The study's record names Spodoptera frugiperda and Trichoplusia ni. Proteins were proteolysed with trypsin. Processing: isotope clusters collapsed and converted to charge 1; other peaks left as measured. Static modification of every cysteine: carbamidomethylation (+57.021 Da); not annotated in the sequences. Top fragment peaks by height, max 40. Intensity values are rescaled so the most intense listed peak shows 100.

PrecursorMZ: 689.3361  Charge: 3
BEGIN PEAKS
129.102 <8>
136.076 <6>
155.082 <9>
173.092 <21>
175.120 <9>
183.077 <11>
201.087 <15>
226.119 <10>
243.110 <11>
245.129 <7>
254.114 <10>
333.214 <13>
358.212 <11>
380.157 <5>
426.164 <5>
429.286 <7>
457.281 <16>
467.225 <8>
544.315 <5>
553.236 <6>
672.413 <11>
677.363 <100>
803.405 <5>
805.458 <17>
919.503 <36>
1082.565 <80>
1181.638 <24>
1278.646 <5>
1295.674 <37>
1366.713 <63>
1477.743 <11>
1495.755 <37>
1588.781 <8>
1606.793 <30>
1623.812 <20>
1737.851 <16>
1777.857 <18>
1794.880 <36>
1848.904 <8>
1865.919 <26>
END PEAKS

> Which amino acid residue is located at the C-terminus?
It is arginine (R).

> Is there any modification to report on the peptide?
No, nothing to report.

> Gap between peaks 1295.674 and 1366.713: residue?
The two peaks differ by 71.039; this matches alanine (A), residue mass 71.037.

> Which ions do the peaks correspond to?
imm Y at 136.08; a2 at 173.09; y1 at 175.12; b2-H2O at 183.08; b2 at 201.09; internal NQ at 243.11; b3-H2O at 254.11; b5-NH3 at 426.16; y3 at 467.23; b6-H2O at 553.24; y5 at 677.36; y13-H2O^2 at 803.41; y6 at 805.46; y7 at 919.50; y8 at 1082.57; y9 at 1181.64; y10-NH3 at 1278.65; y10 at 1295.67; y11 at 1366.71; y12-H2O at 1477.74; y12 at 1495.76; y13-NH3 at 1606.79; y13 at 1623.81; y14 at 1737.85; y15-NH3 at 1777.86; y15 at 1794.88; y16-NH3 at 1848.90; y16 at 1865.92

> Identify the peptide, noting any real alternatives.
EAAGNQEANVYNKPIYER
ID confidence: high, 99%